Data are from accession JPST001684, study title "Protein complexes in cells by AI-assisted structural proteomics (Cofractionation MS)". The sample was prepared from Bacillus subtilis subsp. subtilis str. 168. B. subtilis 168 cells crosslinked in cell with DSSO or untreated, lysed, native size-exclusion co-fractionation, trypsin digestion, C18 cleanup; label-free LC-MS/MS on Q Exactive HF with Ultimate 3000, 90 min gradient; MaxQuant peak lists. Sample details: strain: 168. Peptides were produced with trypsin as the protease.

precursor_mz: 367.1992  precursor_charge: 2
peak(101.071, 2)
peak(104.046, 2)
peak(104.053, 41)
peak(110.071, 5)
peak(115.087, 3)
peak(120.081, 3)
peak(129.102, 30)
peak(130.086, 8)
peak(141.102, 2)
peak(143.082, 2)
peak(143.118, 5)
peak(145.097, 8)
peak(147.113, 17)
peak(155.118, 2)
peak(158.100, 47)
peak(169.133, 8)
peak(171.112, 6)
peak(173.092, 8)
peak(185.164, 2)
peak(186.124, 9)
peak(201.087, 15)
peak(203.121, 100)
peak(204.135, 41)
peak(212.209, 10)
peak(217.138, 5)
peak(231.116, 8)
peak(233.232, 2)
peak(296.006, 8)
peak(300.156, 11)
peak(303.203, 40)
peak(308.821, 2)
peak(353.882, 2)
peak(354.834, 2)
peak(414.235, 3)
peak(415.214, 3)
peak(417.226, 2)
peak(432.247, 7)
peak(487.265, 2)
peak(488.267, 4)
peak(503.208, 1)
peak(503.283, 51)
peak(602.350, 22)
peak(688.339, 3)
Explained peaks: y1 +K (147.113), y2 +G (204.135), y3 +V (303.203), y4 +E (432.247), y5 +A (503.283), y6 +V (602.350), b2 +MV (231.116), y1-H2O (129.102), y1-NH3 (130.086), y2-H2O (186.124), y4-H2O (414.235), y4-NH3 (415.214), a2 (203.121), int VA-CO (143.118), int VA (171.112), int AE-CO (173.092), int AE (201.087), int VAE (300.156), M immonium (104.053)
Peptide call: MVAEVGK
Probability correct: 99%
Calculated monoisotopic mass: 732.3840 Da; Matched intensity: 77%; Bond coverage: 6 of 6; Source protein: Aerobic glycerol-3-phosphate dehydrogenase (glpD, P18158); Precursor neutral mass: 732.384 Da; Residues whose order the peaks leave open: none